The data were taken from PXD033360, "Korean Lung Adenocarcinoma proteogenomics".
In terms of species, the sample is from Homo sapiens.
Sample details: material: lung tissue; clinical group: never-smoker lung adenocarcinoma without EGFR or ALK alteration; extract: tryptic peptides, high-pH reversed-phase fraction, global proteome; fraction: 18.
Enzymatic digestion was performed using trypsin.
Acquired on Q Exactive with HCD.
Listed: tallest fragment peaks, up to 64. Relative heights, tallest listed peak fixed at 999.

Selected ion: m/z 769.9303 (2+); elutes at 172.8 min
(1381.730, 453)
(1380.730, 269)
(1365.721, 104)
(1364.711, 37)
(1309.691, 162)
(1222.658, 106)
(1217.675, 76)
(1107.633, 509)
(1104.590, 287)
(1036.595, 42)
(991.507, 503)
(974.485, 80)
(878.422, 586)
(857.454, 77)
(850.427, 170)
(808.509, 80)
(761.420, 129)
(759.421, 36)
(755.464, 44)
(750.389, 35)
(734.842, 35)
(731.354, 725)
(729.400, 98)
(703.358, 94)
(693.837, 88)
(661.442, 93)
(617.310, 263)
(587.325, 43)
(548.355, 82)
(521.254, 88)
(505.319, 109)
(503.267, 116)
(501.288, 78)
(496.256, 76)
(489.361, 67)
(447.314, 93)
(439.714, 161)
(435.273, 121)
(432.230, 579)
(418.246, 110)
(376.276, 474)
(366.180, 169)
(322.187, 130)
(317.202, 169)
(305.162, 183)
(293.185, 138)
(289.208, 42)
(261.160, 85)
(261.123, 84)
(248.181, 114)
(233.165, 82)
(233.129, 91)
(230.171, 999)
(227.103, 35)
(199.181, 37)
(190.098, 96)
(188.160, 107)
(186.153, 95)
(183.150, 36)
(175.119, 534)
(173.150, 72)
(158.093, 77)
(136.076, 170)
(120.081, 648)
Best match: [TMT6plex]-SDANNFLILFR (confidence 0.99)
Mods: a TMT 6/10/11-plex tag on the N-terminus; Formula: C68[13C]4H112N17[15N]O19; Calculated monoisotopic mass: 1537.8456 Da; Precursor error: +0.3 ppm; Bonds covered: 10 of 10; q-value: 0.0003; Taxon: Homo sapiens
Identified fragments:
cleaved tag: 230.171
b(5): 731.354
imm. F: 120.081
b(6): 878.422
b(2): 432.230
y(1): 175.119
y(9): 1107.633
b(7): 991.507
b(8): 1104.590
b(4): 617.310
y(2)-17: 305.162
a(6): 850.427
b(1): 317.202
y(2): 322.187
prec-17^2: 761.420
y(3): 435.273
b(3): 503.267
y(3)-17: 418.246
y(10): 1222.658
a(5): 703.358
y(5): 661.442
int(FL): 261.160
int(FL-28): 233.165
y(4): 548.355
y(6): 808.509
b(7)-17: 974.485
y(1)-17: 158.093
b(9): 1217.675
a(1): 289.208
y(8): 1036.595